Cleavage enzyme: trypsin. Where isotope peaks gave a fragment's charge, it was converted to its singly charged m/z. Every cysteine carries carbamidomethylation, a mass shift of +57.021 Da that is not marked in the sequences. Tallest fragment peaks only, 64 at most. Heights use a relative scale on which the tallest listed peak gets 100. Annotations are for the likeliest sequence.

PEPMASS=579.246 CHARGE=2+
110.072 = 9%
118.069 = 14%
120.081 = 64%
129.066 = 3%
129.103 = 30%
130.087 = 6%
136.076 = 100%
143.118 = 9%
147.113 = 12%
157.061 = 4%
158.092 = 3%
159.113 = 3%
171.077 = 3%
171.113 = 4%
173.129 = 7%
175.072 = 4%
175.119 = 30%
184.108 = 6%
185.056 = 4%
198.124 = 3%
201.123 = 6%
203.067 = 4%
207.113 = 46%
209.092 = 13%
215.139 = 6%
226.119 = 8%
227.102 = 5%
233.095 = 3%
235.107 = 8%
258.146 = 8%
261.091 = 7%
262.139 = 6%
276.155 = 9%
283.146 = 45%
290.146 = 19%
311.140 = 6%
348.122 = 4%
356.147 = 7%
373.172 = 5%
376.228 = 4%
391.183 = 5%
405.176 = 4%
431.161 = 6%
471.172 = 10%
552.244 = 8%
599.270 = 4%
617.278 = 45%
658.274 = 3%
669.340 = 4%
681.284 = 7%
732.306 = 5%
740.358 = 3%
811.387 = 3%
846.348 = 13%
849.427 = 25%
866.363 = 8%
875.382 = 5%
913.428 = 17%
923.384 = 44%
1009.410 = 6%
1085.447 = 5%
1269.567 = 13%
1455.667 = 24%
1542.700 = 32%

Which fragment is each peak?
175.119: y1 +R
290.146: y2 +D
405.176: y3 +D
552.244: y4 +F
681.284: y5 +E
866.363: y7 +GQ
923.384: y8 +G
235.107: b2 +AY
158.092: y1-NH3
207.113: a2
120.081: F immonium
136.076: Y immonium

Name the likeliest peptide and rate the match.
AYGGQEFDDR
Match confidence: secure
Not ruled out: none
Probably co-isolated: FYNDPEEDK [z=2] - y1 147.113, y2 262.139, b2 311.140, y3 391.183, y5 617.278, y6 732.306, y7 846.348, y8 1009.410